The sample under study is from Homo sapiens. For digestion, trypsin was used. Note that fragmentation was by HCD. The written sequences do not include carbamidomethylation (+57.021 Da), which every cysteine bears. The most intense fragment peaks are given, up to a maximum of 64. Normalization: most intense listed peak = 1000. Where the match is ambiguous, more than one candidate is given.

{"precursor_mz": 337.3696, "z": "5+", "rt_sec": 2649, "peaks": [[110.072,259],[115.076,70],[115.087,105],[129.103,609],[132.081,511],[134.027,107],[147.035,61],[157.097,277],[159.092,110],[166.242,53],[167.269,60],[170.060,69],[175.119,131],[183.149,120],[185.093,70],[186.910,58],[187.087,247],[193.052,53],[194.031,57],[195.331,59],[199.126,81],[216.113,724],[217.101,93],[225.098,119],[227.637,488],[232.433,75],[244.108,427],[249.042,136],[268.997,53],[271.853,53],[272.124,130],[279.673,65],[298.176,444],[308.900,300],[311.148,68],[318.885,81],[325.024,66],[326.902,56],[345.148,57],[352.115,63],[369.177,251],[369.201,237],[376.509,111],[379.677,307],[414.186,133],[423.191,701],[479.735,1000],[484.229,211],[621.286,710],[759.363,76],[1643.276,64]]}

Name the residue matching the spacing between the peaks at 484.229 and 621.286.
The distance between the peaks is 137.057, which fits the residue mass of histidine (H), 137.059.

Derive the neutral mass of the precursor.
Neutral mass: 1681.812 Da; formula: (m/z − 1.00728) × 5.

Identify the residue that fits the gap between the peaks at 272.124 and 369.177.
The spacing of 97.053 matches proline (P), whose residue mass is 97.053.

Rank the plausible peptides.
GVDPIGWISHHDGHR
Est. probability: 0.99

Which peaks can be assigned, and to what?
479.74 [y8(2+)] | 216.11 [GW-CO internal] | 621.29 [y5] | 423.19 [y7(2+)] | 129.10 [a2] | 244.11 [GW internal] | 379.68 [y6(2+)] | 157.10 [b2] | 110.07 [imm(H)] | 369.18 [b4] | 369.20 [y3] | 484.23 [y4] | 414.19 [y7-H2O(2+)] | 175.12 [y1] | 272.12 [b3] | 225.10 [SH internal] | 159.09 [imm(W)] | 311.15 [y5(2+)]

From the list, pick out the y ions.
y1, y3, y4, y5, y6, y7 and y8.

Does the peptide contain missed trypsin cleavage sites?
It has none.

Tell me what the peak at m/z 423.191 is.
The signal at m/z 423.191 is annotated y7(2+): the last 7 residues (SHHDGHR), charge 2+.